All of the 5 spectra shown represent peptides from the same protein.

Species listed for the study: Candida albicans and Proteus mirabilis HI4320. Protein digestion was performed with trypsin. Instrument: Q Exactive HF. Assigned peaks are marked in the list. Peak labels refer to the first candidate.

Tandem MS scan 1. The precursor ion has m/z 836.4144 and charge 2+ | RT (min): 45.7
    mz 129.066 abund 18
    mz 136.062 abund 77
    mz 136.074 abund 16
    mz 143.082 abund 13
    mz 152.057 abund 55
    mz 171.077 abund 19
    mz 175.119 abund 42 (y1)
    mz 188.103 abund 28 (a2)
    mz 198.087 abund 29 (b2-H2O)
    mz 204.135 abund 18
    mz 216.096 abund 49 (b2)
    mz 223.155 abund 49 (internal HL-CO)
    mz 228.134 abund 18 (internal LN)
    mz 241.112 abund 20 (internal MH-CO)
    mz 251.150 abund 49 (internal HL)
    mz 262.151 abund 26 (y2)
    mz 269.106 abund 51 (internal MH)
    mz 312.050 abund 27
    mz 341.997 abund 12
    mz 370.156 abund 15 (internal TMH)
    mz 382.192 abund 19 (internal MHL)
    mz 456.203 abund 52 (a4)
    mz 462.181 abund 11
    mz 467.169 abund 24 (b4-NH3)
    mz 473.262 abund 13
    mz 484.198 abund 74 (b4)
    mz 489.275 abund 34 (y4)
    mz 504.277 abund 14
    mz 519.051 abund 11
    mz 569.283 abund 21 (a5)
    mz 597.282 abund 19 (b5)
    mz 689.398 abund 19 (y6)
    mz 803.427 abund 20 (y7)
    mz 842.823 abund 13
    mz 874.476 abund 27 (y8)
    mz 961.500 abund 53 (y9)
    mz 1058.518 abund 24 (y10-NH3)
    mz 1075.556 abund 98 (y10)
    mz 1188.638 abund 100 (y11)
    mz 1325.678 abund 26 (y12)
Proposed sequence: NTMHLNSANSINISR
Posterior probability: 0.99

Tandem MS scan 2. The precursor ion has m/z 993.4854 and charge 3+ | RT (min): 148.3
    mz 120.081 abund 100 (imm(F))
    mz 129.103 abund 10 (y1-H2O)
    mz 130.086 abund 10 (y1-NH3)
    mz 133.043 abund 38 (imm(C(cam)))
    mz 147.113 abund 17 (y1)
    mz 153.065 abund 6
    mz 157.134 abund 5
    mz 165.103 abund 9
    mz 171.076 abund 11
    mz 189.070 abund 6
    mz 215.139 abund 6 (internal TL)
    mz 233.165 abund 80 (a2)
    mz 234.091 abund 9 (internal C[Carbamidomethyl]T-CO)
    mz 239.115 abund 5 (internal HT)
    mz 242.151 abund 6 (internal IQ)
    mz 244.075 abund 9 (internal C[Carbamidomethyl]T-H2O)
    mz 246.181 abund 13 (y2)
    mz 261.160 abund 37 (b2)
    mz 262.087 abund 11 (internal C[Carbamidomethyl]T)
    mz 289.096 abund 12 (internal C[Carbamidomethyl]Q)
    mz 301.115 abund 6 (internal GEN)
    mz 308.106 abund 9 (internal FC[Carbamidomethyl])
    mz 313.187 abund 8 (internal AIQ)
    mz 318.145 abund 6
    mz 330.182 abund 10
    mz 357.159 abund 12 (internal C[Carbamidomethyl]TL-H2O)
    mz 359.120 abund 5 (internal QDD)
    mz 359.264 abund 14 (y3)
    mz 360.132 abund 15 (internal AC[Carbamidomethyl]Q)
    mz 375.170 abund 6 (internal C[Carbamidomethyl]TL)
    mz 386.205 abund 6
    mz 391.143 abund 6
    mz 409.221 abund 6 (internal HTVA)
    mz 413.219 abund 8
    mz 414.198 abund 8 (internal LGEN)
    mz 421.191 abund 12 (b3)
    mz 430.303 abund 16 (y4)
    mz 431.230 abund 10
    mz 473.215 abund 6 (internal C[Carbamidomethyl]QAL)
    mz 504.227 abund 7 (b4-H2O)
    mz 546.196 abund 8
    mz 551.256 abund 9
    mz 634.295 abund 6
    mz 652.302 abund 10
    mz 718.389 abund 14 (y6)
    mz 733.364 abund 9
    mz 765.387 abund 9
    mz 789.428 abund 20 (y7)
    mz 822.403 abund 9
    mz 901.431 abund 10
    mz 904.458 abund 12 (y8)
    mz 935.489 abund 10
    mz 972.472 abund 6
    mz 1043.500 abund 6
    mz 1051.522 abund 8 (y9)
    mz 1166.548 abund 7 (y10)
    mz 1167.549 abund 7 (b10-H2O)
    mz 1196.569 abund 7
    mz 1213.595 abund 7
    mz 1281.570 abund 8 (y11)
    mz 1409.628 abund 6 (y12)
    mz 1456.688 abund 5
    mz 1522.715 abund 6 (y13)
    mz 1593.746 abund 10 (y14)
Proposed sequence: LFC[Carbamidomethyl]TLGENIHTVAIQDDFDAC[Carbamidomethyl]QALVK
Posterior probability: 0.99

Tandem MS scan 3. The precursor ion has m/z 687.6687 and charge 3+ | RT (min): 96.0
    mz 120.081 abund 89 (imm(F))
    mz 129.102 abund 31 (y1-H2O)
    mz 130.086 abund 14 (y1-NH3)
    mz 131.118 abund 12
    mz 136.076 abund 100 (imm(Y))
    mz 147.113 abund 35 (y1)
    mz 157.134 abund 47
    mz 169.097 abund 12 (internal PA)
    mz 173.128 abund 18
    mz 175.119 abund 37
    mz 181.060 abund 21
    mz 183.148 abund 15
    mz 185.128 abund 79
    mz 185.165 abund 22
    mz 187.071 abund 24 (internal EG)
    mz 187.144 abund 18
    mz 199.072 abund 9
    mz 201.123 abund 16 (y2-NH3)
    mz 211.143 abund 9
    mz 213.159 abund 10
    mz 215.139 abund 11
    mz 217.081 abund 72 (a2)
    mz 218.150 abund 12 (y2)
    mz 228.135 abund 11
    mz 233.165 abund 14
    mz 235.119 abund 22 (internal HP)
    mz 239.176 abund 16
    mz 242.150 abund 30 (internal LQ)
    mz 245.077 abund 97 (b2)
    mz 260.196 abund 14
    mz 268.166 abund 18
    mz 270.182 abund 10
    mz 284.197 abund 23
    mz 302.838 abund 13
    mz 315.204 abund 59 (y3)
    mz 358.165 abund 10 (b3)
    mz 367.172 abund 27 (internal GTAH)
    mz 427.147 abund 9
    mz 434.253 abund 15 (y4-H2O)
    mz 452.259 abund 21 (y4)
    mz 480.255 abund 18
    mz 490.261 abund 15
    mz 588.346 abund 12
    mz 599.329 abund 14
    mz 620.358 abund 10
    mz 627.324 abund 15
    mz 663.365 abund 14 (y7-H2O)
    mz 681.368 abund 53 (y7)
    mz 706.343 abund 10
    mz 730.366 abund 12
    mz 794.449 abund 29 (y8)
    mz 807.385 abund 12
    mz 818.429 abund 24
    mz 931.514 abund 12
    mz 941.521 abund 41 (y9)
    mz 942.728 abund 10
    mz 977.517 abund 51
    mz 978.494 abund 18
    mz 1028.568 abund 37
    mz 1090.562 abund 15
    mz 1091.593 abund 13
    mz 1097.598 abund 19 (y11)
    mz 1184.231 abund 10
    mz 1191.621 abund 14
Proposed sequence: DELQEGEYGVFLGTAHPAK
Posterior probability: 0.99

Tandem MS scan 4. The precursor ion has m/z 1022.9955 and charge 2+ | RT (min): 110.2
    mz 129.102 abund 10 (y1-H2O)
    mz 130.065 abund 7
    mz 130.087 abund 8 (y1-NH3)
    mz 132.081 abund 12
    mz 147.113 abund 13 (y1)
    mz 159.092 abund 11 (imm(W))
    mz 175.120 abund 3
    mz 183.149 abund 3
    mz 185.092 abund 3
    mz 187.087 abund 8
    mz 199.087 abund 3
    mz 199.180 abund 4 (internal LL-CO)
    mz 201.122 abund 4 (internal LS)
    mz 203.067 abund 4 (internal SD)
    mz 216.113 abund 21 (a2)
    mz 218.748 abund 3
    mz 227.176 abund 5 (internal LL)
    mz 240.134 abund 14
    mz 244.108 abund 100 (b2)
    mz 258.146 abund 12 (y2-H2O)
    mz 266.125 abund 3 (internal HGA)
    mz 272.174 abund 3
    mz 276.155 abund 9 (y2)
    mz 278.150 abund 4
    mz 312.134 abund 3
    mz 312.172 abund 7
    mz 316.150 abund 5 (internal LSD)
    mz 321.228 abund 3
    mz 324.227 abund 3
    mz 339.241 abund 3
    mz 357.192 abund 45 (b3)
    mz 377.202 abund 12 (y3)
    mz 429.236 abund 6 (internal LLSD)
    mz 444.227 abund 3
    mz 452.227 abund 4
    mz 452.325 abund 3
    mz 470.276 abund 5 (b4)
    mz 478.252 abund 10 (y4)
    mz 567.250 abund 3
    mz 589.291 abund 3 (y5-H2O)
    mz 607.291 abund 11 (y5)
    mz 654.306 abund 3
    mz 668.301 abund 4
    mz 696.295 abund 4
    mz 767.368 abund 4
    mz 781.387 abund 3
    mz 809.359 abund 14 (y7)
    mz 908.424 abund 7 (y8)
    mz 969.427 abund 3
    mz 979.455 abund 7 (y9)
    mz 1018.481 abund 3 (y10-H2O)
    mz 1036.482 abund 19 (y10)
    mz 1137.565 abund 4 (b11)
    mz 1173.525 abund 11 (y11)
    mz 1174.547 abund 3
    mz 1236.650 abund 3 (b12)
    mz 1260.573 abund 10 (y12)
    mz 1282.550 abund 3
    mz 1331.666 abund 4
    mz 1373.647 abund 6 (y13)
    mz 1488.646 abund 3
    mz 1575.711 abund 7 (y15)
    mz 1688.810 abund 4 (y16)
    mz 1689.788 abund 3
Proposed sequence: GWLLSDLSHGAVSDETTEK
Posterior probability: 0.99

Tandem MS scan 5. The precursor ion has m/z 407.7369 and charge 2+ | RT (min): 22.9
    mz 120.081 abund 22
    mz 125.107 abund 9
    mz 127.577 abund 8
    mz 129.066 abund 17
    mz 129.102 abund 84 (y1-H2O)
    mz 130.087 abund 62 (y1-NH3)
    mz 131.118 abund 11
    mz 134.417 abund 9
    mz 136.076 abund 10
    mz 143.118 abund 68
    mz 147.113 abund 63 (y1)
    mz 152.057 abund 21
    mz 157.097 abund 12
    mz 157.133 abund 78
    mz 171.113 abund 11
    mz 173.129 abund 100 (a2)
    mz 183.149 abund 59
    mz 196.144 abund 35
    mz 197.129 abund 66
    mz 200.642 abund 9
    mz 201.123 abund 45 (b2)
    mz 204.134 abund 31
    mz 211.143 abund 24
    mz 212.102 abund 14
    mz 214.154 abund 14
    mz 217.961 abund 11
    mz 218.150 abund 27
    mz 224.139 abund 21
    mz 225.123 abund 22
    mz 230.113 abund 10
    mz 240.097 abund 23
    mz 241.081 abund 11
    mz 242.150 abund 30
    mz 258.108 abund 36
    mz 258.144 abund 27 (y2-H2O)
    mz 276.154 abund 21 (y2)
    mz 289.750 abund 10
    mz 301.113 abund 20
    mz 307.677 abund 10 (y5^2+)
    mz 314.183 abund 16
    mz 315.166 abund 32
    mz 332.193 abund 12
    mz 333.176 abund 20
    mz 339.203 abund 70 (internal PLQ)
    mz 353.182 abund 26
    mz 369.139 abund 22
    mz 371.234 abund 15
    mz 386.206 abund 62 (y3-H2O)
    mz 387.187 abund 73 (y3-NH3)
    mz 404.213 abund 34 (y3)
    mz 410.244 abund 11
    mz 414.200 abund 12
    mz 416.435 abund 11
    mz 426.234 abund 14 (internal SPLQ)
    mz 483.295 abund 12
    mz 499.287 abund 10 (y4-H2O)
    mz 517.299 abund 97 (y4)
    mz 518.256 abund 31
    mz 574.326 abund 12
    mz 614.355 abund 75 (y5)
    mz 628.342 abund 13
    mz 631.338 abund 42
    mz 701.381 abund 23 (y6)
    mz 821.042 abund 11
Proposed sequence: ISPLQEK
Posterior probability: 0.99
Probably mixed in: ALLGQDAK [z=2] - 218.15 = y2 | 333.18 = y3 | 483.30 = b5 | 518.26 = y5 | 631.34 = y6

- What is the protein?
  Threonine synthase (thrC, B4F2U9, Proteus mirabilis).

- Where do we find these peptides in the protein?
  ISPLQEK (162-168), LFCTLGENIHTVAIQDDFDACQALVK (169-194), NTMHLNSANSINISR (204-218), GWLLSDLSHGAVSDETTEK (320-338), DELQEGEYGVFLGTAHPAK (363-381).

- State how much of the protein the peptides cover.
  Residues covered: 86; residues in the protein: 430; coverage: 20%.